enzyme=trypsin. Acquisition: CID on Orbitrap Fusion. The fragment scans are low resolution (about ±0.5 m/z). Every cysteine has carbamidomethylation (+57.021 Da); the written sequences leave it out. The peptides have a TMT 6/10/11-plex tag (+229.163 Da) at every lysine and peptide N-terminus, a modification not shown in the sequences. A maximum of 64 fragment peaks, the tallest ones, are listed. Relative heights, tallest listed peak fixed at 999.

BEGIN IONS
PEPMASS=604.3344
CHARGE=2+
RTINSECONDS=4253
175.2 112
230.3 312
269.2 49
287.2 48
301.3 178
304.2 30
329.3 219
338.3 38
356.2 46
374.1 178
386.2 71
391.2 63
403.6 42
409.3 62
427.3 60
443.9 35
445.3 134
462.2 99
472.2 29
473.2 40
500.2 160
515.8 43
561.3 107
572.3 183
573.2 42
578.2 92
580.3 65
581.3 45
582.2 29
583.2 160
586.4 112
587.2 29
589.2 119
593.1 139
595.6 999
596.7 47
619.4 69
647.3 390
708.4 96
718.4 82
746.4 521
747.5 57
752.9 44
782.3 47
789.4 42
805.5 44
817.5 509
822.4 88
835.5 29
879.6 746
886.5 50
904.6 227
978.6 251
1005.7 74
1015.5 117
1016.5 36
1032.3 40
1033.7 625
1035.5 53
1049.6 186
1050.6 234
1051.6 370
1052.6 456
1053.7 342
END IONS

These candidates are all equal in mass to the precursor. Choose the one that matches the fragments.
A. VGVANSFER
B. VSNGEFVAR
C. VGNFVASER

C, that is, VGNFVASER. b and y ion matches: 9 for A, 5 for B and 16 for C.

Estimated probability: 0.99
Peaks accounted for: y1 (175.2); y2-NH3 (287.2); a1 (301.3); y2 (304.2); b1 (329.3); b2 (386.2); y3 (391.2); y4-NH3 (445.3); y4 (462.2); a3 (472.2); b3 (500.2); y5 (561.3); p-H2O 2+ (595.6); a4 (619.4); b4 (647.3); y6 (708.4); a5 (718.4); b5 (746.4); b5 M+1 (747.5); y7-NH3 (805.5); b6 (817.5); y7 (822.4); y8 (879.6); b7-H2O (886.5); b7 (904.6); b8-H2O (1015.5); b8 (1033.7)